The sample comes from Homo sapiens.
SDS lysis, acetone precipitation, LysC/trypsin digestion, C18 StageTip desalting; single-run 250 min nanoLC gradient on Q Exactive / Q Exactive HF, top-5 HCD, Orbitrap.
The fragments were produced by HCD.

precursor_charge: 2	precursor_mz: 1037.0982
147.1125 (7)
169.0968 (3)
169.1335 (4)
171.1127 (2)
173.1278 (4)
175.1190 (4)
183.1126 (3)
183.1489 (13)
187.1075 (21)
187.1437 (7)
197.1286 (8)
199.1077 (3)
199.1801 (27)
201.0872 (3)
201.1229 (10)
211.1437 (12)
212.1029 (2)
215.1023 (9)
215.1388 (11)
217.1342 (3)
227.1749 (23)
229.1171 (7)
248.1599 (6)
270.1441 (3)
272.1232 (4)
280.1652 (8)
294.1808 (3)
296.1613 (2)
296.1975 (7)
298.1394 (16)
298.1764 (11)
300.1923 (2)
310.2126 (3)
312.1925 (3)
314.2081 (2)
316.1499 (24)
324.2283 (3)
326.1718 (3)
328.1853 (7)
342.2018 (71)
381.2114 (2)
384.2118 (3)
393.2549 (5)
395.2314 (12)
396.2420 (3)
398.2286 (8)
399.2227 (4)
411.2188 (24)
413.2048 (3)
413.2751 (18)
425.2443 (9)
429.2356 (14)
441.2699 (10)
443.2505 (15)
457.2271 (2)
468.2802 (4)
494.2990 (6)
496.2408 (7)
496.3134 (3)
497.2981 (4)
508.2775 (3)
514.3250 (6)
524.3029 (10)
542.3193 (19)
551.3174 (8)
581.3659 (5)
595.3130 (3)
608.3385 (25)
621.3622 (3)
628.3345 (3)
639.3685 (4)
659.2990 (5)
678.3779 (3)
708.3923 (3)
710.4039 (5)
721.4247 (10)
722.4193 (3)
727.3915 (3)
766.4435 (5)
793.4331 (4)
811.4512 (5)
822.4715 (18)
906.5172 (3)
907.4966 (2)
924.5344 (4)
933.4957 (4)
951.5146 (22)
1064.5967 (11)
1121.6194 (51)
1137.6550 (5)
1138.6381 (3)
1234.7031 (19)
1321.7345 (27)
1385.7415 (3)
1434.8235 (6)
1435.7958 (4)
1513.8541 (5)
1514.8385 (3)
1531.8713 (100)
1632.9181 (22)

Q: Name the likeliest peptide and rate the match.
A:
* LLDVTPLSLGIETLGGVFTK [99%]

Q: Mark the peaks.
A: 147.11 = y1 | 171.11 = internal LG | 173.13 = internal VT-CO | 183.11 = internal VT-H2O | 183.15 = internal PL-CO | 187.11 = internal DV-CO | 187.14 = internal TL-CO | 197.13 = internal TL-H2O | 199.11 = internal TP | 199.18 = a2 | 201.12 = internal VT | 211.14 = internal PL | 215.10 = internal DV | 215.14 = internal TL | 227.17 = b2 | 229.12 = internal LD | 248.16 = y2 | 280.17 = internal VTP-H2O | 294.18 = internal TPL-H2O | 298.14 = internal DVT-H2O | 298.18 = internal VTP | 312.19 = internal TPL | 314.21 = a3 | 316.15 = internal DVT | 328.19 = internal LDV | 342.20 = b3 | 395.23 = y3 | 399.22 = internal TPLS | 413.20 = internal DVTP | 413.28 = a4 | 429.24 = internal LDVT | 441.27 = b4 | 468.28 = internal PLSLG | 494.30 = y4 | 514.33 = a5 | 524.30 = b5-H2O | 542.32 = b5 | 551.32 = y5 | 581.37 = internal PLSLGI | 608.34 = y6 | 621.36 = b6-H2O | 639.37 = b6 | 721.42 = y7 | 766.44 = y15++ | 822.47 = y8 | 933.50 = y9-H2O | 951.51 = y9 | 1064.60 = y10 | 1121.62 = y11 | 1234.70 = y12 | 1321.73 = y13 | 1434.82 = y14 | 1513.85 = y15-H2O | 1514.84 = y15-NH3 | 1531.87 = y15 | 1632.92 = y16

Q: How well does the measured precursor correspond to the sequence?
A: The expected m/z is 1037.0957, making the error +2.4 ppm.

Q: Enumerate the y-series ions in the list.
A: y1, y2, y3, y4, y5, y6, y7, y8, y9, y10, y11, y12, y13, y14, y15 and y16.

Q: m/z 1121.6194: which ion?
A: m/z 1121.6194 is assigned as y11, that is, the last 11 residues (GIETLGGVFTK), charge 1+.

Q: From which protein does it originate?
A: Stress-70 protein, mitochondrial (HSPA9, P38646), residues 437 to 456.